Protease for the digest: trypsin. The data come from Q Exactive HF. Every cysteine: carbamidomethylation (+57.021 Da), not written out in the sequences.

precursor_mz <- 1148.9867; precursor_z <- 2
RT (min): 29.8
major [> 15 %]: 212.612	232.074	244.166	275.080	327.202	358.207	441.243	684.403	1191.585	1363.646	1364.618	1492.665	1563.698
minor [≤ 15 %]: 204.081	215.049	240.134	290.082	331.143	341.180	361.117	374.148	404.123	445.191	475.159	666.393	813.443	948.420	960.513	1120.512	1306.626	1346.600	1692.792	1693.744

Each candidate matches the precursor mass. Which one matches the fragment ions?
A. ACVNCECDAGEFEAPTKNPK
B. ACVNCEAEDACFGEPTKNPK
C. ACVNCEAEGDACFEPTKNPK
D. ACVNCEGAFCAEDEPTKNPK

(C)

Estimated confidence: confident
Peak identities: 204.081 a2 | 232.074 b2 | 244.166 y2 | 275.080 internal NC | 290.082 internal CE | 327.202 internal PTK | 331.143 b3 | 341.180 y3-17 | 358.207 y3 | 361.117 internal CEA | 374.148 internal CVN | 404.123 internal NCE | 441.243 internal PTKN | 445.191 b4 | 475.159 internal NCEA | 666.393 y6-18 | 684.403 y6 | 813.443 y7 | 960.513 y8 | 1191.585 y10 | 1306.626 y11 | 1346.600 y12-17 | 1363.646 y12 | 1492.665 y13 | 1563.698 y14